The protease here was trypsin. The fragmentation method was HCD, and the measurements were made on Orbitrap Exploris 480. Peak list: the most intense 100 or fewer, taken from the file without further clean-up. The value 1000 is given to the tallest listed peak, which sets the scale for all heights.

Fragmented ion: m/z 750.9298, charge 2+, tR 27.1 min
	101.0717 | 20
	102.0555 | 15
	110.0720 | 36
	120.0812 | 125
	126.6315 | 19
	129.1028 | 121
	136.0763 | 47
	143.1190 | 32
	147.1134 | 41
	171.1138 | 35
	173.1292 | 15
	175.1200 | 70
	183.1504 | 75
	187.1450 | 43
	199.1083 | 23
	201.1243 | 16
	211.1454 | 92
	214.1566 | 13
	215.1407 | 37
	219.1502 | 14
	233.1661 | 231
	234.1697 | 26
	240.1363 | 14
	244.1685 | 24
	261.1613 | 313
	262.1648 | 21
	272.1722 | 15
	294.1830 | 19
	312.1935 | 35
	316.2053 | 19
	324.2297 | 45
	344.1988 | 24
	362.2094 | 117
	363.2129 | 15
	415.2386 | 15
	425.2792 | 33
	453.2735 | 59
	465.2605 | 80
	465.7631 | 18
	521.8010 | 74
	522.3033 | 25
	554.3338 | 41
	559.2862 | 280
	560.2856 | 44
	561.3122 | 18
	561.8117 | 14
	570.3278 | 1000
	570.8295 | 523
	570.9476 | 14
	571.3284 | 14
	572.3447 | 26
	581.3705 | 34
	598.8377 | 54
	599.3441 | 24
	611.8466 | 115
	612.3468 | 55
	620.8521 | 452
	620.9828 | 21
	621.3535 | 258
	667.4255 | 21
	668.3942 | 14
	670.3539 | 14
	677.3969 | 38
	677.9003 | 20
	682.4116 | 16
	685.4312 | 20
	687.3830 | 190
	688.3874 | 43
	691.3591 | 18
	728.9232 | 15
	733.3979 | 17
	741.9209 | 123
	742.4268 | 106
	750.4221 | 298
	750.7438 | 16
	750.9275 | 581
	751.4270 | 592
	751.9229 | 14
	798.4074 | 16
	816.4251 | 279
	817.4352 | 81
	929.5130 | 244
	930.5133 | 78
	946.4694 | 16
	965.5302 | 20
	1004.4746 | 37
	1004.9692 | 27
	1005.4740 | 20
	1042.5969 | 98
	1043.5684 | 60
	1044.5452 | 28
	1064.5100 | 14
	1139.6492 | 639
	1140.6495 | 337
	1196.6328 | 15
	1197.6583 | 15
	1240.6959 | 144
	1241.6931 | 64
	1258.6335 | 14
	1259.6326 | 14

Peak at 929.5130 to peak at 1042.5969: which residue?
Delta = 113.0839; match: leucine or isoleucine (L/I) (residue mass 113.0841).

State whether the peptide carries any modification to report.
The answer is no.

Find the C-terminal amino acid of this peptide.
R = arginine.

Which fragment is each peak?
m/z 175.1200: y1
m/z 559.2862: y5
m/z 687.3830: y6
m/z 344.1988: y6^2
m/z 816.4251: y7
m/z 929.5130: y8
m/z 465.2605: y8^2
m/z 1042.5969: y9
m/z 521.8010: y9^2
m/z 1139.6492: y10
m/z 570.3278: y10^2
m/z 1240.6959: y11
m/z 620.8521: y11^2
m/z 677.3969: y12^2
m/z 261.1613: b2
m/z 362.2094: b3
m/z 572.3447: b5
m/z 685.4312: b6
m/z 670.3539: y6-NH3
m/z 798.4074: y7-H2O
m/z 611.8466: y11-H2O^2
m/z 668.3942: y12-H2O^2
m/z 554.3338: b5-H2O
m/z 667.4255: b6-H2O
m/z 233.1661: a2
m/z 741.9209: precursor-H2O^2
m/z 750.9275: precursor^2
m/z 171.1138: int TP-CO
m/z 183.1504: int PL-CO
m/z 187.1450: int LT-CO
m/z 199.1083: int TP
m/z 211.1454: int PL
m/z 215.1407: int LT
m/z 294.1830: int LTP-H2O
m/z 312.1935: int LTP
m/z 324.2297: int PLL
m/z 425.2792: int LTPL
m/z 453.2735: int PLLE
m/z 581.3705: int PLLEK
m/z 102.0555: imm(E)
m/z 120.0812: imm(F)
m/z 234.1697: a2 iso1
m/z 262.1648: b2 iso1
m/z 363.2129: b3 iso1
m/z 465.7631: y8^2 iso1
m/z 522.3033: y9^2 iso1
m/z 560.2856: y5 iso1
m/z 570.8295: y10^2 iso1
m/z 571.3284: y10^2 iso2
m/z 612.3468: y11-H2O^2 iso1
m/z 621.3535: y11^2 iso1
m/z 677.9003: y12^2 iso1
m/z 688.3874: y6 iso1
m/z 742.4268: precursor-H2O^2 iso1
m/z 751.4270: precursor^2 iso1
m/z 751.9229: precursor^2 iso2
m/z 817.4352: y7 iso1
m/z 930.5133: y8 iso1
m/z 1140.6495: y10 iso1
m/z 1241.6931: y11 iso1

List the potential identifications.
{"FLTPLLEKPSAER": "99%"}

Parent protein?
Glucose-6-phosphate 1-dehydrogenase (zwf, A0A4P6HU13, Solidesulfovibrio carbinolicus), residues 477 to 489.

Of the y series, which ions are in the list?
y1, y5, y6, y7, y8, y9, y10, y11 and y12.

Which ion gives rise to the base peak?
The signal at m/z 570.3278 corresponds to y10^2, namely the last 10 residues (PLLEKPSAER), charge 2+.

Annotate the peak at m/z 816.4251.
m/z 816.4251 is assigned as y7, that is, the last 7 residues (EKPSAER), charge 1+.